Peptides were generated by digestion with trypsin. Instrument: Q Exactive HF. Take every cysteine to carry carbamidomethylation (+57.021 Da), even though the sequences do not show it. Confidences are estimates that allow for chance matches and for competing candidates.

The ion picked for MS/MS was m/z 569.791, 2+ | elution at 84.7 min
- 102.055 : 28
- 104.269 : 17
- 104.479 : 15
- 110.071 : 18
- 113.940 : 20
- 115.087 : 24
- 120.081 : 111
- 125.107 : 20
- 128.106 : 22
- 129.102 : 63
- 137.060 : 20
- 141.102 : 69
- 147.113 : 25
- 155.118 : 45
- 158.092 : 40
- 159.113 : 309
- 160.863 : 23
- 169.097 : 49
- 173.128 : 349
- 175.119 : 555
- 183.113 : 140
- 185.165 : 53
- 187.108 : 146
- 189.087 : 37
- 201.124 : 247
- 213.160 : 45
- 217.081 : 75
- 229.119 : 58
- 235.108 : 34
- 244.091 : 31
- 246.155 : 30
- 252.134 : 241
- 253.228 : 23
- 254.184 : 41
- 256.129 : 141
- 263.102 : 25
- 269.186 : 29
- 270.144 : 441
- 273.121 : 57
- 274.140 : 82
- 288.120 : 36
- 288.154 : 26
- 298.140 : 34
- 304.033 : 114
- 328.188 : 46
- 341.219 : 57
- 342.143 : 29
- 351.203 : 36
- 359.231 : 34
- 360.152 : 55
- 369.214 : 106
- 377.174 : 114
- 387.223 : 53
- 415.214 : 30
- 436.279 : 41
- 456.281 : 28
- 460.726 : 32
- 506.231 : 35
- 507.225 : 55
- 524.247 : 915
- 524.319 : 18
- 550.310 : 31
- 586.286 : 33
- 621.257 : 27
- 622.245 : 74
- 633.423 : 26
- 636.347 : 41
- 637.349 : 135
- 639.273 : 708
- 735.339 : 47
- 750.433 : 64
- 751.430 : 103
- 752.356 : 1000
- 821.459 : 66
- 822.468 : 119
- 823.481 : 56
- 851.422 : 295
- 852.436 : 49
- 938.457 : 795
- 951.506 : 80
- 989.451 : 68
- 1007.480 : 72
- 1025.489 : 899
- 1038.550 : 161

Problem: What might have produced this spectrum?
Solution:
1. ISSVLDFSDR (prob. 0.99)

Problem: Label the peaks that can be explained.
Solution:
| m/z | ion |
|---|---|
| 752.356 | y(6)+ |
| 524.247 | y(4)+ |
| 1025.489 | y(9)+ |
| 938.457 | y(8)+ |
| 639.273 | y(5)+ |
| 175.119 | y(1)+ |
| 270.144 | b(3)-H2O+ |
| 173.128 | a(2)+ |
| 159.113 | int(SV-CO) |
| 851.422 | y(7)+ |
| 201.124 | b(2)+ |
| 187.108 | int(SV) |
| 256.129 | int(SSV-H2O) |
| 183.113 | b(2)-H2O+ |
| 377.174 | y(3)+ |
| 120.081 | Imm-F |
| 369.214 | b(4)-H2O+ |
| 274.140 | int(SSV) |
| 622.245 | y(5)-NH3+ |
| 1007.480 | y(9)-H2O+ |
| 229.119 | int(LD) |
| 273.121 | y(2)-NH3+ |
| 360.152 | y(3)-NH3+ |
| 507.225 | y(4)-NH3+ |
| 185.165 | int(VL-CO) |
| 387.223 | b(4)+ |
| 169.097 | int(SV-H2O) |
| 735.339 | y(6)-NH3+ |
| 328.188 | int(VLD) |
| 213.160 | int(VL) |
| 158.092 | y(1)-NH3+ |
| 506.231 | y(4)-H2O+ |
| 359.231 | a(4)+ |
| 235.108 | int(FS) |
| 460.726 | y(8)-H2O++ |
| 621.257 | y(5)-H2O+ |
| 288.154 | b(3)+ |
| 263.102 | int(DF) |